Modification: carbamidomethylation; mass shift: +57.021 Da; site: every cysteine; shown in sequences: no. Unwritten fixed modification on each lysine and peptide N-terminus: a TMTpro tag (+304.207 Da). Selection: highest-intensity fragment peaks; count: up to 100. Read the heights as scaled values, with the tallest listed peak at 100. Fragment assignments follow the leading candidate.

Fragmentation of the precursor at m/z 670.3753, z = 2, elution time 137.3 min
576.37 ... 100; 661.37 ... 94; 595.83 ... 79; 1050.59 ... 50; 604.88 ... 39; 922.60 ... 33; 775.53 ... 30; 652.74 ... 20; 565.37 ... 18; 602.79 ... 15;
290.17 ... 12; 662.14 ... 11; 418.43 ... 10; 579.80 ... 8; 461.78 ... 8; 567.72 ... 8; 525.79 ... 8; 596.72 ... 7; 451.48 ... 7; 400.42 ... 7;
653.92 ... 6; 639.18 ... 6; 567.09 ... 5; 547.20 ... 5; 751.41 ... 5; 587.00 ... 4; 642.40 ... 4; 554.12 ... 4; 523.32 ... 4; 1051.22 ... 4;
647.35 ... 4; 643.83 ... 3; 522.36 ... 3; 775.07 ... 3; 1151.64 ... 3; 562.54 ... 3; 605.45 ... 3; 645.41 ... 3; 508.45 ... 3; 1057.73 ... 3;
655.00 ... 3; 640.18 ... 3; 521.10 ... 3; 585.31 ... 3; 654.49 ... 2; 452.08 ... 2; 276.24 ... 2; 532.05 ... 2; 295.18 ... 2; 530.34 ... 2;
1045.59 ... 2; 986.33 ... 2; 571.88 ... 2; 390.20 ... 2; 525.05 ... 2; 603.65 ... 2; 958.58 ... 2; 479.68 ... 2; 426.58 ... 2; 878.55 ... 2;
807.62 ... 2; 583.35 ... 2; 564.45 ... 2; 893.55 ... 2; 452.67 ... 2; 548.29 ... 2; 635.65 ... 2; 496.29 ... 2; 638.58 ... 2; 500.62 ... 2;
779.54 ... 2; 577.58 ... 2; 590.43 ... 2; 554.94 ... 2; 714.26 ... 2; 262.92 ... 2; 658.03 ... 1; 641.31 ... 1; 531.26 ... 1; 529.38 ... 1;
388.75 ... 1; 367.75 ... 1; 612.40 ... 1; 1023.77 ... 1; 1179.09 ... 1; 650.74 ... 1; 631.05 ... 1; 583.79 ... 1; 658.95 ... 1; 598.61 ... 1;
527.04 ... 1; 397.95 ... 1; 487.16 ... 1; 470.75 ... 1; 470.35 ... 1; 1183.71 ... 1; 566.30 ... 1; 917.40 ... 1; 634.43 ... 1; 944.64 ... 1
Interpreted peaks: [(290.17, "y3"), (565.37, "y5"), (775.53, "b4"), (1050.59, "b6"), (1151.64, "b7"), (400.42, "y4-H2O"), (418.43, "b1 or y4"), (922.60, "y8 or b5"), (661.37, "parent-H2O++"), (566.30, "y5 iso1")]
Top candidate: LDEIFQTGL
Estimated confidence: almost certain, 99%
Modified residues: only the fixed ones
Molecular formula: C55[13C]7H99N11[15N]2O19
Calculated mass: 1338.7356 Da
Mass error: +0.4 ppm
Intensity explained: 35%
Bond coverage: 3 of 8
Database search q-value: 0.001
Source protein: Heterogeneous nuclear ribonucleoprotein Q (Hnrnpr, Q8VHM5)
Organism: Mus musculus
Measured neutral mass: 1338.736 Da
Cleavage: one end was not made by the enzyme

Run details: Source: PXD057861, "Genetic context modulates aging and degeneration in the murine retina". The material is from Mus musculus. The sample: material: retina; mixed conditions: nine mouse strains at 4, 12 and 18 months, both sexes, plus pooled carrier channel. Digestion was done with trypsin. Peptides were fragmented with CID and the spectra were recorded on Orbitrap Eclipse. Fragment tolerance: 0.5 m/z.